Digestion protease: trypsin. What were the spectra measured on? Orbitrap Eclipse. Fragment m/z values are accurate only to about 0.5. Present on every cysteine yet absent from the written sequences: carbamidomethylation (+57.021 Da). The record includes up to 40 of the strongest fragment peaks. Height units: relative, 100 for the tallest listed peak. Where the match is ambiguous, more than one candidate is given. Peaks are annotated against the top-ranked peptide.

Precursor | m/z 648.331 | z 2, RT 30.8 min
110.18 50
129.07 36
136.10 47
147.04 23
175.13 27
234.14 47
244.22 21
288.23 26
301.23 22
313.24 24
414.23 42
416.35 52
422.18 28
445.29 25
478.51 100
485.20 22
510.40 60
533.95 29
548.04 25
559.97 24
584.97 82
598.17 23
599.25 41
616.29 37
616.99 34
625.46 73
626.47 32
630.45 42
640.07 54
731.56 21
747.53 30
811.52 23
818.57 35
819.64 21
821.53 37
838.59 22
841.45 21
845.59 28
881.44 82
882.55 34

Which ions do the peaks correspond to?
175.13  y1
598.17  y4
510.40  y8++
414.23  b3
599.25  b5
485.20  y3 or b4
811.52  y6 or b7
110.18  immonium H
136.10  immonium Y

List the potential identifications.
{"LYHANVLYM(ox)R": "99%"}

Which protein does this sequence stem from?
GOLD domain-containing protein (TGME49_289800, A0A125YFZ6), residues 176 to 185.